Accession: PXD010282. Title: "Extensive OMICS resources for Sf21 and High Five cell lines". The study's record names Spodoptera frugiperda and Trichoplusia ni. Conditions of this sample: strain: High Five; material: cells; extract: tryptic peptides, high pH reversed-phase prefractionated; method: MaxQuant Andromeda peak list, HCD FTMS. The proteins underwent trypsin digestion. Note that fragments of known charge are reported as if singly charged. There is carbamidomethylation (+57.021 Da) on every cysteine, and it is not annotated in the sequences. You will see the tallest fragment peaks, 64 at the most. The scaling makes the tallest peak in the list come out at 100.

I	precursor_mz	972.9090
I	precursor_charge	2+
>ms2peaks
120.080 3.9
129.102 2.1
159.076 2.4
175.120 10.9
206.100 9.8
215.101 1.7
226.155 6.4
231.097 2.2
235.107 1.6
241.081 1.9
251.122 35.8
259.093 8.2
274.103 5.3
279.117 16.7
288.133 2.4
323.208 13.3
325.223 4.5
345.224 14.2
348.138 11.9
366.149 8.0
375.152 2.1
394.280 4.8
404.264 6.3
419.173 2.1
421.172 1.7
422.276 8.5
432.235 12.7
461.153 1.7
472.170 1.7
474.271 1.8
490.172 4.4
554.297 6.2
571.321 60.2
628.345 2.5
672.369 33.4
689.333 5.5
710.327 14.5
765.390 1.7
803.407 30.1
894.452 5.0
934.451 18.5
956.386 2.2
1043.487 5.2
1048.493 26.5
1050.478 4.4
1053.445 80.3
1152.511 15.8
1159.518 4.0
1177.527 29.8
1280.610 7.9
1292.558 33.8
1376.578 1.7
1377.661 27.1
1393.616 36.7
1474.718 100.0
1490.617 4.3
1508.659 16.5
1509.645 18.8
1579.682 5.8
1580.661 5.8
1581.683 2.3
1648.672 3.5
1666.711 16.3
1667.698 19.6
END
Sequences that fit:
#1 MFSADTDENMMTPEGLR (99%)
Modifications: none
Error: -1.5 ppm
Share of listed intensity explained: 52%
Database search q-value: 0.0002
Protein match: Uncharacterized protein LOC113495579 isoform X1 (LOC113495579, A0A7E5VPA2)
Position in protein: 140-156
Peak assignments:
y5 571.32
y12 1393.62
a2 251.12
y11 1292.56
y6 672.37
y7 803.41
y10 1177.53
y9 1048.49
y8 934.45
b2 279.12
y13 1508.66
y15 1666.71
y3 345.22
b3-H2O 348.14
y1 175.12
b3 366.15
y5-NH3 554.30
y14 1579.68
int SAD 274.10
y13-H2O 1490.62
y10-H2O 1159.52
F immonium 120.08
int SA 159.08
b4-H2O 419.17
int SADT 375.15
y4 474.27
int DTDE 461.15
int FSAD 421.17
y12-NH3 1376.58
int FS 235.11